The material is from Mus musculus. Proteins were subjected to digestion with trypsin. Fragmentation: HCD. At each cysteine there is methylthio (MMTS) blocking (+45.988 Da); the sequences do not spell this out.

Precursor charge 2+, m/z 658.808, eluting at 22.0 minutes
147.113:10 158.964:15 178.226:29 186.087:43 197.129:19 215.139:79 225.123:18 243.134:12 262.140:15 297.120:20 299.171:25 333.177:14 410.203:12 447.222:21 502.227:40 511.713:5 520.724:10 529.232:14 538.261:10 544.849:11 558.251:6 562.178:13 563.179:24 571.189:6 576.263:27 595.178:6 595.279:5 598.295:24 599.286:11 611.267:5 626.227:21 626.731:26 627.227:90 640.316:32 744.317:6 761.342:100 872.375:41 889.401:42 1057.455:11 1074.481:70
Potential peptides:
1) EIGQQGQENADK: 99%
Modifications: none
Formula: C52H85N17O23
Calculated monoisotopic mass: 1315.6004 Da
Matched intensity: 59%
Backbone bonds with an ion: 8 of 11
Measured neutral mass: 1315.601 Da
Residues the ladder does not order: E1-I2, G3-Q4, G6-Q7
Peaks accounted for: y1 = 147.113 | int. GQ = 186.087 | a2 = 215.139 | b2-H2O = 225.123 | b2 = 243.134 | y2 = 262.140 | int. IGQ = 299.171 | y3 = 333.177 | b4-H2O = 410.203 | y4 = 447.222 | y10-NH3^2 = 529.232 | b5-H2O = 538.261 | y5-H2O = 558.251 | y5 = 576.263 | b6-H2O = 595.279 | y7-NH3 = 744.317 | y7 = 761.342 | y8-NH3 = 872.375 | y8 = 889.401 | y10-NH3 = 1057.455 | y10 = 1074.481